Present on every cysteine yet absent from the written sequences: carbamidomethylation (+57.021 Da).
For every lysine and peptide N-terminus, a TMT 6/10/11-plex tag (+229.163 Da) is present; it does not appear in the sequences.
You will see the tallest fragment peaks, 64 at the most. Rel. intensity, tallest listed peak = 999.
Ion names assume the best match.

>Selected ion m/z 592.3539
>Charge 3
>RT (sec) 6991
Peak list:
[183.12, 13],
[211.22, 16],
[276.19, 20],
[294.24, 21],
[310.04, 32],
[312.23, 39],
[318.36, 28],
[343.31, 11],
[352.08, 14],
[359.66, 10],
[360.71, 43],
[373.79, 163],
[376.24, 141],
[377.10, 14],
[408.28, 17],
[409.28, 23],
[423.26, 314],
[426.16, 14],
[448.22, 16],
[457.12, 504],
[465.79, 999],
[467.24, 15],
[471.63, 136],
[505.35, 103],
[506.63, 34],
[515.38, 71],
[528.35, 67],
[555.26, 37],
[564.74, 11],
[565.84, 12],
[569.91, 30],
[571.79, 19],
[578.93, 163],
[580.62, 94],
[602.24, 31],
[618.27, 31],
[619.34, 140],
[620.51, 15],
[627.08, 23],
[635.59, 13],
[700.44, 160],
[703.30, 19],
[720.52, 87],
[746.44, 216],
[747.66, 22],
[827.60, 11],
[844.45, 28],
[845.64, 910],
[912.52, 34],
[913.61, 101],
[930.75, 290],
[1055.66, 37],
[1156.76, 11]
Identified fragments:
360.71: y4++
373.79: b4++
376.24: y1
377.10: y1 13C
423.26: b5++
465.79: y6++
471.63: b6++ or b2
505.35: y2
515.38: y7++
528.35: b7++
569.91: b8-H2O++
578.93: b8++
602.24: y3-NH3
618.27: b3
619.34: y3
620.51: y3 13C
627.08: b9-H2O++
700.44: b10++
720.52: y4
746.44: b4
845.64: b5
912.52: y6-H2O
913.61: y6-NH3
930.75: y6
1055.66: b7
1156.76: b8
Best hit: IQFQVPLTNEK
ID confidence: very high
Mods: only the fixed ones; Molecular formula: C76[13C]8H137N17[15N]2O22; Calculated mass: 1774.0395 Da; Bond coverage: 7 of 10; Taxon: Paratrimastix pyriformis; Stretches of unproven order: I1-F3, P6-L7

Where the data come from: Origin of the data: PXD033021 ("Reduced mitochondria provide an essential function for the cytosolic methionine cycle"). Origin (species): Paratrimastix pyriformis. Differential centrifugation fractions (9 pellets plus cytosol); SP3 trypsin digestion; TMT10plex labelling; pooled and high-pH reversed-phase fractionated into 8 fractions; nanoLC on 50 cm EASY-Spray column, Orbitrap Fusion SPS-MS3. Sample details: material: cells; tmt channels: differential centrifugation subcellular fractions (LOPIT). Enzyme: trypsin. Fragmentation was carried out by CID, with Orbitrap Fusion as the instrument. MS2 resolution: low (0.5 m/z tolerance).